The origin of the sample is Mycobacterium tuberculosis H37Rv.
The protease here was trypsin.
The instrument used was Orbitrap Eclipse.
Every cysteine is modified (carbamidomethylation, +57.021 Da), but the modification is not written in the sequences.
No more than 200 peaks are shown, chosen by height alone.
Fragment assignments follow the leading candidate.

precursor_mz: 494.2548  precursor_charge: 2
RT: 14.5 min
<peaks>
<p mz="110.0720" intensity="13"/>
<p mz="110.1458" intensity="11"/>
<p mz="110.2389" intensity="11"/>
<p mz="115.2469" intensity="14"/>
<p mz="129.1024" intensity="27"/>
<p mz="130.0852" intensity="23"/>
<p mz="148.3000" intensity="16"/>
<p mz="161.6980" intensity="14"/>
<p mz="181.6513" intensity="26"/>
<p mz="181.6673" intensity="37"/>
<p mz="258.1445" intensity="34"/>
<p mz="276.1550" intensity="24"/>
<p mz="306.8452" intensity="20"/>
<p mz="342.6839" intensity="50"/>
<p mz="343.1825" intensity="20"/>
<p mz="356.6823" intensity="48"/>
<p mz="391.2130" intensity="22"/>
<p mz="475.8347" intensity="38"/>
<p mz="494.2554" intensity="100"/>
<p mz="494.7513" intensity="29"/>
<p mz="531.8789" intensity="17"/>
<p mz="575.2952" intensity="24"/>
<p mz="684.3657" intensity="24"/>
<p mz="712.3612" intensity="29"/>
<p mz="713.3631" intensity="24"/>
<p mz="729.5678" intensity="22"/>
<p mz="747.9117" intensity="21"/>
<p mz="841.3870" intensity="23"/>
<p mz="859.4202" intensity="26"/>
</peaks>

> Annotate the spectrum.
- 494.26: prec++
- 356.68: b6++
- 258.14: y2-H2O+
- 712.36: b6+
- 129.10: y1-H2O+
- 575.30: b5+
- 713.36: b6+ isotope
- 276.16: y2+
- 684.37: a6+
- 841.39: b7+
- 130.09: y1-NH3+
- 391.21: b3+
- 110.07: immonium H

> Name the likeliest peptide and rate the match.
#1 AYRPSHEK (fairly confident)

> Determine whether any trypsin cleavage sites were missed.
No missed sites.

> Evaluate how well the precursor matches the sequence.
The deviation from the calculated m/z of 494.2540 is +1.7 ppm.

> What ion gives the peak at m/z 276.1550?
At m/z 276.1550 the ion is y2+, which denotes the last 2 residues (EK), charge 1+.